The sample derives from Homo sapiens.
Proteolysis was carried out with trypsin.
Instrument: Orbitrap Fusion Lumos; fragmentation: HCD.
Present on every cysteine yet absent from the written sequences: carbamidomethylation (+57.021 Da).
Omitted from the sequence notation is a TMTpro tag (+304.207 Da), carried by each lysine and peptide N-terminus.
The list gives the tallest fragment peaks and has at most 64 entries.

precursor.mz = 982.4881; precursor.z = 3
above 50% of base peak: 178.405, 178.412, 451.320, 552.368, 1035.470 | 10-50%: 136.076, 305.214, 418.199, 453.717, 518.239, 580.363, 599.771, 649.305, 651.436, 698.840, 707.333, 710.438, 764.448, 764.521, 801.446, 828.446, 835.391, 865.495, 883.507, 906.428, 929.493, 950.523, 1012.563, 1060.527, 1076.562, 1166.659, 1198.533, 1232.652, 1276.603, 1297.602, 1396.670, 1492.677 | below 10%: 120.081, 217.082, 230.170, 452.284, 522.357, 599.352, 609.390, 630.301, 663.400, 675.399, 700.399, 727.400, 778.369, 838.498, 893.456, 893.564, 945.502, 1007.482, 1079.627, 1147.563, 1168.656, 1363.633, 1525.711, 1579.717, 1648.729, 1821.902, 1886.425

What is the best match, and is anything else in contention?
{"FFTTGSDSESESSLSGEELVTK": "very likely"}

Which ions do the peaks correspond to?
m/z 120.081: imm F
m/z 305.214: cleaved tag
m/z 451.320: y1+
m/z 452.284: b1+
m/z 552.368: y2+
m/z 599.352: b2+
m/z 651.436: y3+
m/z 700.399: b3+
m/z 727.400: y11++
m/z 764.521: y4+
m/z 801.446: b4+
m/z 893.564: y5+
m/z 945.502: b6+
m/z 1060.527: b7+
m/z 1079.627: y7+
m/z 1147.563: b8+
m/z 1166.659: y8+
m/z 1276.603: b9+
m/z 1363.633: b10+
m/z 1492.677: b11+
m/z 1579.717: b12+
m/z 1648.729: b13-H2O+